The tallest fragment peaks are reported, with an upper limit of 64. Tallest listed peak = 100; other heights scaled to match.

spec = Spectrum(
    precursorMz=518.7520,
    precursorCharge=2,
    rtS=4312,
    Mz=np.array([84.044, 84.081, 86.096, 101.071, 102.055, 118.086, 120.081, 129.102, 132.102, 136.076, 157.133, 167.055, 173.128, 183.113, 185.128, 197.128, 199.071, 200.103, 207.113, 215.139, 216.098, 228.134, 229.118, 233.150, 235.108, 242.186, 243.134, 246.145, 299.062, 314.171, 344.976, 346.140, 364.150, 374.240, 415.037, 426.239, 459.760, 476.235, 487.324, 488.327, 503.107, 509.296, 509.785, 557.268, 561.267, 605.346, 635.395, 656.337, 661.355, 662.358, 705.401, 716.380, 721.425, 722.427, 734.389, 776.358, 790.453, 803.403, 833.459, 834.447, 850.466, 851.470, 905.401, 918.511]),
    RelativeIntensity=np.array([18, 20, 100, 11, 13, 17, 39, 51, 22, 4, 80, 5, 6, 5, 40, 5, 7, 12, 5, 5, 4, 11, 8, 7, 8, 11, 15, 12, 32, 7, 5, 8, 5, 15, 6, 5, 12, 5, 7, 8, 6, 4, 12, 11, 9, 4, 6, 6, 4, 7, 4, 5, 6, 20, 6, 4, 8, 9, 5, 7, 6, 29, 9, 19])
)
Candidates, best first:
  AQVDFSQEL - 70%
  TLGASMDAGTI - 5%
Peaks accounted for (first sequence):
84.044 → Imm-E-H2O
86.096 → Imm-L/I
101.071 → Imm-Q
102.055 → Imm-E
120.081 → Imm-F
132.102 → y1
200.103 → b2
243.134 → y2-H2O
476.235 → y4
561.267 → b5
776.358 → b7
905.401 → b8
Further peaks fit a co-eluting peptide: ALESFLKQV [z=2] - y1 118.086, b2 185.128, y2 246.145, b3 314.171, y3 374.240, y4 487.324, b6 661.355, y6 721.425, y7 850.466

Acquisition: The sample material stems from Homo sapiens. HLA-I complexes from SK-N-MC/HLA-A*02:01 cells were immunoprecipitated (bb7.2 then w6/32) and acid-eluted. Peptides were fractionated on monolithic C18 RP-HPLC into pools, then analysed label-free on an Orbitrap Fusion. The sample: run type: fraction series; strain: SK-N-MC expressing HLA-A*02:01; material: cells; health: Ewing sarcoma; treatment: interferon gamma; dose: 100 IU/mL; time: 24 h; extract: HLA class I peptides (bb7.2 immunoprecipitation); fraction: 9. Undigested sample; no protease applied. MS instrument: Orbitrap Fusion | fragmentation: HCD.